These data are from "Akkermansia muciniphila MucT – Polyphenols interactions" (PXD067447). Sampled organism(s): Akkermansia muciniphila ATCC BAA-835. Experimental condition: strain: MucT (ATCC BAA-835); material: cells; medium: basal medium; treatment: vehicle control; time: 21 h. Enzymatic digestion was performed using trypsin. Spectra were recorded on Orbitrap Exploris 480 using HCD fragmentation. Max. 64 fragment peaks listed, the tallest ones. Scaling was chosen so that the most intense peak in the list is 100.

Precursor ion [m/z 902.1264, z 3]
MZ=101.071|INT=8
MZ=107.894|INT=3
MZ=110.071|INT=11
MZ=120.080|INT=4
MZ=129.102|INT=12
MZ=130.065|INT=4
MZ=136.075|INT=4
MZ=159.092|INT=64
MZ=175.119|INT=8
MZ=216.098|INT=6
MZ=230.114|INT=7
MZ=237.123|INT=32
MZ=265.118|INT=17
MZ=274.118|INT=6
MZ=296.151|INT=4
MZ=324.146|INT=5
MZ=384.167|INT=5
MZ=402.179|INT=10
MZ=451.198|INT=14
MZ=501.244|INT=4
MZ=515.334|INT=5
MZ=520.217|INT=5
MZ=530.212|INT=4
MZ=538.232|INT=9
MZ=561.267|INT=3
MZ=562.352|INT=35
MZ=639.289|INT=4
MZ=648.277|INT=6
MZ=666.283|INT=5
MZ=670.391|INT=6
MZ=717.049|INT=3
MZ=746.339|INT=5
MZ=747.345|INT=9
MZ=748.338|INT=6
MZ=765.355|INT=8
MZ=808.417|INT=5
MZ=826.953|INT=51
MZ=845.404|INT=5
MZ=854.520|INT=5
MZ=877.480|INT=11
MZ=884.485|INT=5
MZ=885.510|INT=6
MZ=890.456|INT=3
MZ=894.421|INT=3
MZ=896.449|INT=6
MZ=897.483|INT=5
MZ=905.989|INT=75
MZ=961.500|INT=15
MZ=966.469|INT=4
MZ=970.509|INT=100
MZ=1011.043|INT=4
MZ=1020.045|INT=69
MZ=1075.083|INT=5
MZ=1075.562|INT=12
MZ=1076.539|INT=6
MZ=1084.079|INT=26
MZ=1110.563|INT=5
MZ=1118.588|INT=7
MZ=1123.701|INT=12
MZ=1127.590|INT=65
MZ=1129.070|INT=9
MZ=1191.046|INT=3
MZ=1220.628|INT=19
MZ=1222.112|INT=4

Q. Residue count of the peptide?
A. 24 amino acid residues.

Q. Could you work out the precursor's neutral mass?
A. With 1.00728 as the proton mass, (m/z − 1.00728) × 3 = 2703.357 Da.

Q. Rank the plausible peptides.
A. TYWSQVEGTPSETDLRPLELGGLR
Estimated confidence: 0.99
Not ruled out: n/a

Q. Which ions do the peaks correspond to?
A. imm(Q) at 101.071, imm(Y) at 136.075, imm(W) at 159.092, y(1) at 175.119, int(SQ) at 216.098, a(2) at 237.123, b(2) at 265.118, int(WS) at 274.118, int(WSQ-18) at 384.167, int(WSQ) at 402.179, b(3) at 451.198, int(WSQV) at 501.244, y(5) at 515.334, b(4)-18 at 520.217, int(PSETD) at 530.212, b(4) at 538.232, y(10)^2 at 562.352, b(5)-18 at 648.277, b(5) at 666.283, y(12)^2 at 670.391, b(6)-18 at 747.345, b(6)-17 at 748.338, b(6) at 765.355, y(15)^2 at 826.953, y(8) at 854.520, y(16)^2 at 877.480, precursor-17^3 at 896.449, y(17)-17^2 at 897.483, y(17)^2 at 905.989, y(18)-18^2 at 961.500, y(18)^2 at 970.509, y(19)-18^2 at 1011.043, y(19)^2 at 1020.045, y(20)-18^2 at 1075.083, y(20)-17^2 at 1075.562, y(20)^2 at 1084.079, y(21)-18^2 at 1118.588, y(10) at 1123.701, y(21)^2 at 1127.590, y(22)^2 at 1220.628

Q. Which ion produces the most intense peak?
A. Identity of m/z 970.509: y(18)^2 - the last 18 residues (EGTPSETDLRPLELGGLR), charge 2+.

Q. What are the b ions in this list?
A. b2, b3, b4, b5 and b6.

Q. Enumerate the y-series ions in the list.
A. y1, y5, y8, y10, y12, y15, y16, y17, y18, y19, y20, y21 and y22.

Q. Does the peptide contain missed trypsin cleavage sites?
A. None present.